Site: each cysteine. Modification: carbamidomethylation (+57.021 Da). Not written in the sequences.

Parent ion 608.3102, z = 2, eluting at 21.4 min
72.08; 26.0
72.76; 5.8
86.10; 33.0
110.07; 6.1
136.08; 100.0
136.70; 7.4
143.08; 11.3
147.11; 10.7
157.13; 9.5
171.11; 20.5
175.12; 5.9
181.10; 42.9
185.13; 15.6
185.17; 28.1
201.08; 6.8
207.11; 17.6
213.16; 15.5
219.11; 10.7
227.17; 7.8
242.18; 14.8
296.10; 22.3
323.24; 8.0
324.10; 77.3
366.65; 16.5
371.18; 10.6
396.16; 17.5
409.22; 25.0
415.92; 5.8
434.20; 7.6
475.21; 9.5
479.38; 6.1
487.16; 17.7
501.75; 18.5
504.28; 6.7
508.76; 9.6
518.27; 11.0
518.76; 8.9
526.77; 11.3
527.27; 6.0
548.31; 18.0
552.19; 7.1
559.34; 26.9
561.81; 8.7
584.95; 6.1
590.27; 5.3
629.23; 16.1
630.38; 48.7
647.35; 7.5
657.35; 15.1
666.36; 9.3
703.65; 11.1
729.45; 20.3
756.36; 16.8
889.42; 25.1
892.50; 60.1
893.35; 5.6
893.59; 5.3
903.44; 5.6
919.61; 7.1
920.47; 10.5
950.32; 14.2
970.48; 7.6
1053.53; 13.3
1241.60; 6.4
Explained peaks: immonium Y at 136.08, b2 at 324.10, y8 at 892.50, y6 at 630.38, immonium L/I at 86.10, y5 at 559.34, immonium V at 72.08, a2 at 296.10, internal-VA at 171.11, y7 at 729.45, b3 at 487.16, y2-H2O at 242.18, y9(2+) at 526.77, y1 at 147.11, internal-LL at 227.17
Putative peptide: YCYVAADLLK
Est. probability: 0.99
PTMs: only the fixed ones
Calculated mass: 1214.6005 Da
Precursor error: +4.4 ppm
Explained intensity: 46%
Observed mass: 1214.606 Da

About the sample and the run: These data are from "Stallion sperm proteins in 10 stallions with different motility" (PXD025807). This sample is of Equus caballus origin. Sample conditions: material: spermatozoa; method: reversed-phase UHPLC, positive ESI, Q-TOF, auto MS/MS, label-free. The proteins were cleaved with trypsin. Fragmentation | CID.